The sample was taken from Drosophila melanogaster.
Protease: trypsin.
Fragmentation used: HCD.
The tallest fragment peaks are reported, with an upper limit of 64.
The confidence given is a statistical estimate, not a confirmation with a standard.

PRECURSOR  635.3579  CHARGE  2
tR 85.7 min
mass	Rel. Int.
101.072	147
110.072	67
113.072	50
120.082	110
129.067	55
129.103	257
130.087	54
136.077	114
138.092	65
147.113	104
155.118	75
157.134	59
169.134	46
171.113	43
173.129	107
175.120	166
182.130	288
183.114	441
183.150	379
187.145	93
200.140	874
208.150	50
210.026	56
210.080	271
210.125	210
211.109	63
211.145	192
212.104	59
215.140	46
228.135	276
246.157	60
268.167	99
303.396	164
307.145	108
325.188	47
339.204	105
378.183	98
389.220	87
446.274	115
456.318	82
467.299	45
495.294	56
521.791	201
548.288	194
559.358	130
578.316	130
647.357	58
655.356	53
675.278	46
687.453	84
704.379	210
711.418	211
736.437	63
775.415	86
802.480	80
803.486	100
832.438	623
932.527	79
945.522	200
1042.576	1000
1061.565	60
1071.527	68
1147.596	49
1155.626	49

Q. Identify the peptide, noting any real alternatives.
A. QVPLGAGVGLAC[Carbamidomethyl]K (confidence 0.99)

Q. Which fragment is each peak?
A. 101.072 is a1, 129.067 is internal GA, 129.103 is y1-18, 130.087 is y1-17, 147.113 is y1, 171.113 is internal LG, 183.150 is internal PL-28, 200.140 is a2, 210.125 is b2-18, 211.109 is b2-17, 211.145 is internal PL, 228.135 is b2, 268.167 is internal PLG, 307.145 is y2, 325.188 is b3, 339.204 is internal PLGA, 378.183 is y3, 467.299 is a5, 495.294 is b5, 521.791 is y11^2+, 548.288 is y5, 647.357 is y6, 704.379 is y7, 775.415 is y8, 832.438 is y9, 945.522 is y10, 1042.576 is y11

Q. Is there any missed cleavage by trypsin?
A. No missed sites.

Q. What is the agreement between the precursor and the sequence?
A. Calculated m/z: 635.3528; error: +8.0 ppm.